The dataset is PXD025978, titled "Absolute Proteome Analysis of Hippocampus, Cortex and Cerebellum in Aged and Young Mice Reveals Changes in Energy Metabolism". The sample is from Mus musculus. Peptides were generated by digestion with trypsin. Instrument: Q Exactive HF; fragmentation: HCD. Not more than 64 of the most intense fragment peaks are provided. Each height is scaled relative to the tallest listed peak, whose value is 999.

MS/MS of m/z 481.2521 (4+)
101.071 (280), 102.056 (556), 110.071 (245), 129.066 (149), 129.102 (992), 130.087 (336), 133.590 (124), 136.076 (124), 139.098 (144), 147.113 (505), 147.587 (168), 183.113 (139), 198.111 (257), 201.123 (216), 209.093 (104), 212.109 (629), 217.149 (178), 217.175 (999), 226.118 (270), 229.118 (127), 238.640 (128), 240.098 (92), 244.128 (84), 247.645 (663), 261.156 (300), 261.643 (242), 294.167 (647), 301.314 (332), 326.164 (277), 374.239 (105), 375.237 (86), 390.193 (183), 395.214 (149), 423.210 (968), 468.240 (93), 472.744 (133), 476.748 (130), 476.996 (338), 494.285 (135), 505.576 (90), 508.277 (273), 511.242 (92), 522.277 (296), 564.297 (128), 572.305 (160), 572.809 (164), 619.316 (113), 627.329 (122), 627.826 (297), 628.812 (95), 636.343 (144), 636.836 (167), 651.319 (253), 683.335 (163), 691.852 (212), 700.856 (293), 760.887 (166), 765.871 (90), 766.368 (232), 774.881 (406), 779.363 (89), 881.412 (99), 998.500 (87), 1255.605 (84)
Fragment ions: imm(Q) 101.071, imm(E) 102.056, imm(H) 110.071, y1-H2O 129.102, y1-NH3 130.087, y1 147.113, b2++ 147.587, int EV-CO 201.123, b3++ 212.109, int EV 229.118, y2-NH3 244.128, y2 261.156, b4++ 261.643, b2 294.167, b5++ 326.164, y3 374.239, b6++ 390.193, a3 395.214, b3 423.210, prec-H2O++++ 476.748, prec-NH3++++ 476.996, a4 494.285, y8++ 508.277, b8++ 511.242, b4 522.277, y9++ 572.305, y9++ isotope 572.809, y10-H2O++ 627.329, y10-NH3++ 627.826, y10++ 636.343, b10-H2O++ 636.836, b5 651.319, y11-H2O++ 691.852, y11++ 700.856, b12-H2O++ 765.871, b12-NH3++ 766.368, b12++ 774.881
Rank 1: RHEVEQQNIREELNK, 99%
Chemical formula: C79H132N28O28 | Monoisotopic mass: 1920.9766 Da | Backbone bonds with an ion: 10 of 14 | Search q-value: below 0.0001 | Taxon: Mus musculus | Precursor neutral mass: 1920.979 Da | Residues the ladder does not order: R1-H2, I9-E12